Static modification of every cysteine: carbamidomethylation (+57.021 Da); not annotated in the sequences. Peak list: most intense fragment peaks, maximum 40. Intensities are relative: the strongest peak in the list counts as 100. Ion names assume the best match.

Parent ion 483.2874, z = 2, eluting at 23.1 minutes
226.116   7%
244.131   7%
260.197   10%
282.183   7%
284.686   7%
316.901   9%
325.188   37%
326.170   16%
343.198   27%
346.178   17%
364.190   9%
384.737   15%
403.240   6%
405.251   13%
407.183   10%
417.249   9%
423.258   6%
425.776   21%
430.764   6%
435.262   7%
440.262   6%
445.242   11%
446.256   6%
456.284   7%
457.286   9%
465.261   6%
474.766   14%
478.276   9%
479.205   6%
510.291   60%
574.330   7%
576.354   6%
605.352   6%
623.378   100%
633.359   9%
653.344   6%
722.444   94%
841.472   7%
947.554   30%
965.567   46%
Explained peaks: 260.197 is y2; 423.258 is y3; 510.291 is y4; 623.378 is y5; 722.444 is y6; 425.776 is y7^2; 244.131 is b2; 343.198 is b3; 456.284 is b4; 405.251 is y3-H2O; 226.116 is b2-H2O; 325.188 is b3-H2O; 326.170 is b3-NH3; 474.766 is parent-NH3^2; 965.567 is parent
Possible peptides:
#1 DKVLSYIK	99%
Precursor error: +0.9 ppm | Bond coverage: 6 of 7 | Protein: Betaine aldehyde dehydrogenase (betB, Q57EI0) | Position in protein: 332-339 | Residues the ladder does not order: I7-K8

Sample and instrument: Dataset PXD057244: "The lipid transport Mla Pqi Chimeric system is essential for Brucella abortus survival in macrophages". Material from Brucella abortus was analysed. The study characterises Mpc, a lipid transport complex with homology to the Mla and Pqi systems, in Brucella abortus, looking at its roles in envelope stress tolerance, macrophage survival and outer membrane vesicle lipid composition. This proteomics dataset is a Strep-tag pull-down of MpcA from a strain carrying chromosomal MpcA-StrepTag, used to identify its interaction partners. Experimental condition: material: cell lysate; extract: Strep-tag affinity pull-down of MpcA (MagStrep XT beads). The protease used was trypsin. Mass spectrometer: timsTOF Pro.